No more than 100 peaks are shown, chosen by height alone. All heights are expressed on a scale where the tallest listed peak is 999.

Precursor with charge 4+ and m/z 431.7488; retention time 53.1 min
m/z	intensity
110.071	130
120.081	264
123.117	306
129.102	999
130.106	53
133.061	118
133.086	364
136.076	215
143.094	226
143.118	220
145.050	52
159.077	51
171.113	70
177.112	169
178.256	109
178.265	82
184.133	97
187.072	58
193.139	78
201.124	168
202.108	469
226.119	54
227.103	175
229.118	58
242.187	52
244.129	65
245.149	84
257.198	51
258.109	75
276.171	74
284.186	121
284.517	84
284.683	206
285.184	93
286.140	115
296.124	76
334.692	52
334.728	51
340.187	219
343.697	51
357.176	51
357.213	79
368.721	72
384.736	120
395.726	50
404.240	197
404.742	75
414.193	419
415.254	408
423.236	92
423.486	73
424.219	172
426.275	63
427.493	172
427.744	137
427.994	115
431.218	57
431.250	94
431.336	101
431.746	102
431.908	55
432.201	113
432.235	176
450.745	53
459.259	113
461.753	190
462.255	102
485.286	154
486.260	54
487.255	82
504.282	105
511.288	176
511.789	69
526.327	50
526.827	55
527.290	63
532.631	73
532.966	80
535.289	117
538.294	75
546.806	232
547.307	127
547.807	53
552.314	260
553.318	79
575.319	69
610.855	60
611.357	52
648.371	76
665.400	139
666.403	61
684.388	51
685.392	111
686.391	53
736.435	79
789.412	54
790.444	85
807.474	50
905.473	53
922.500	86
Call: KDLFKAVDAALKKYN
Estimated probability: 0.99
Formula: C80H130N20O22
Calculated monoisotopic mass: 1722.9669 Da
Precursor error: -0.4 ppm
Backbone bonds with an ion: 14 of 14
Protein: Kininogen-1 (KNG1, P01042)
Residues: 31-45
Neutral mass: 1722.966 Da
Order taken from the database: none
Interpreted peaks: y1 +N = 133.061, y2 +Y = 296.124, y3 +K = 424.219, y4 +K = 552.314, y5 +L = 665.400, y6 +A = 736.435, y6++ = 368.721, y7 +A = 807.474, y7++ = 404.240, y8 +D = 922.500, y8++ = 461.753, y9++ +V = 511.288, y10++ +A = 546.806, y11++ +K = 610.855, y12++ +F = 684.388, y14+++ +DL = 532.631, b2 +KD = 244.129, b3 +L = 357.213, b4 +F = 504.282, b8++ = 459.259, y4-NH3 = 535.289, y5-NH3 = 648.371, y7-NH3 = 790.444, y7-NH3++ = 395.726, y8-NH3 = 905.473, y10-NH3++ = 538.294, b2-H2O = 226.119, b2-NH3 = 227.103, b3-NH3 = 340.187, b4-NH3 = 487.255, b6-NH3++ = 343.697, b8-NH3++ = 450.745, b9-NH3++ = 486.260, parent-NH3++++ = 427.493, parent++++ = 431.746, int(DAA) = 258.109, int(AVD) = 286.140, int(AVDA) = 357.176, imm F = 120.081, imm Y = 136.076, y7++ 13C = 404.742, parent-NH3++++ 13C = 427.744, parent-NH3++++ 13C2 = 427.994, y8++ 13C = 462.255, y9++ 13C = 511.789, y14+++ 13C = 532.966, y10++ 13C = 547.307, y10++ 13C2 = 547.807, y4 13C = 553.318, y11++ 13C = 611.357, y5 13C = 666.403

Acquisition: The biological material was derived from Homo sapiens. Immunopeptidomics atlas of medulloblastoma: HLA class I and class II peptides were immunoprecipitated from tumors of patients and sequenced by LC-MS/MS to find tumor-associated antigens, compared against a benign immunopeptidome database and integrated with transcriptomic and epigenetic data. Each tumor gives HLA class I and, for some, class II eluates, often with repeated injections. Sample conditions: material: brain tumor tissue; clinical group: medulloblastoma; extract: HLA class II immunoprecipitation (Tü39 and L243). These peptides were analyzed without prior protease digestion. Measured on Orbitrap Fusion Lumos (HCD).